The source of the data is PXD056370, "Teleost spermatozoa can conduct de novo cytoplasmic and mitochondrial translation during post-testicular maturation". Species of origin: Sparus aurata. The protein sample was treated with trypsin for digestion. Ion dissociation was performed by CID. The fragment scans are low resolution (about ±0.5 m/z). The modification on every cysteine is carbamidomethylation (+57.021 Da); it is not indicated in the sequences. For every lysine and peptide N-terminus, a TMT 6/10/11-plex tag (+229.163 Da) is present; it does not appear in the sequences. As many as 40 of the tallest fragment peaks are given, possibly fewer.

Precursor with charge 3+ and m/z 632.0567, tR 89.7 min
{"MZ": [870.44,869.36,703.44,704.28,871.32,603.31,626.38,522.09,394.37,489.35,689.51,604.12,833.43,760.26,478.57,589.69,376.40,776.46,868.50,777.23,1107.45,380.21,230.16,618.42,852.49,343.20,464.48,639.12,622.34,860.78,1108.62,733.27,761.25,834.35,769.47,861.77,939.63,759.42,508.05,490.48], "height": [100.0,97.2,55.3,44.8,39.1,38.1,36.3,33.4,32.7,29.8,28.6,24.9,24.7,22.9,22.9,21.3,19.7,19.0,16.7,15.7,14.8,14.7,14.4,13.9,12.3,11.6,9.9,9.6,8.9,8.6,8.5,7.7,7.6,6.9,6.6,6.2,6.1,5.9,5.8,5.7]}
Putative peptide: LSKPASYAEIK (99%)
Mods: only the fixed ones
Chemical formula: C79[13C]12H151N16[15N]3O23
Calculated mass: 1893.1544 Da
Precursor error: -3.2 ppm
Share of listed intensity explained: 45%
Bond coverage: 9 of 10
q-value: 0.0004
Source protein: Glyceraldehyde-3-phosphate dehydrogenase (GAPDHS, A0A671WFH9)
Residues: 249-259
Species: Sparus aurata
Precursor neutral mass: 1893.148 Da
Order taken from the database: P4-A5
Identified fragments:
703.44: b9^2
603.31: b7^2
626.38: precursor-H2O^3
522.09: b6^2
394.37: b3^2
489.35: y2
689.51: y4
760.26: b10^2
478.57: b5^2
376.40: y1
776.46: y10^2
618.42: y3
852.49: y5
343.20: b1
639.12: b8^2
733.27: y9^2
769.47: b3-H2O
939.63: y6
490.48: y2+i